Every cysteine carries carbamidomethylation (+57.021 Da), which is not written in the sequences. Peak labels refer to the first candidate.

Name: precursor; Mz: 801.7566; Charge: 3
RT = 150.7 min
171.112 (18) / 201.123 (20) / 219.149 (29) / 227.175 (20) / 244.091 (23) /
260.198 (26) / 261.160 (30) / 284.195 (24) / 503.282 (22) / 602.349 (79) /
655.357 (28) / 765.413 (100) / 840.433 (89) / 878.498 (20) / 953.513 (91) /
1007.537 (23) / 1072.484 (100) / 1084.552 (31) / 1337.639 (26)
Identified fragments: {"internal VA": 171.11, "a2": 219.15, "internal IL": 227.18, "internal QD": 244.09, "y2": 260.20, "y4": 503.28, "y5": 602.35, "b6": 655.36, "y6": 765.41, "b8": 840.43, "y7": 878.50, "b9": 953.51, "y8": 1007.54}
Candidate sequences:
- FVASHIANILNSEELYVQDLK | 0.99
Modified residues: none
Formula: C109H171N27O34
Precursor mass error: -0.1 ppm
Explained intensity: 71%
Measured neutral mass: 2402.248 Da
Cleavage: one end was not made by the enzyme

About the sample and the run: Digest: trypsin. Measured on Q Exactive Plus.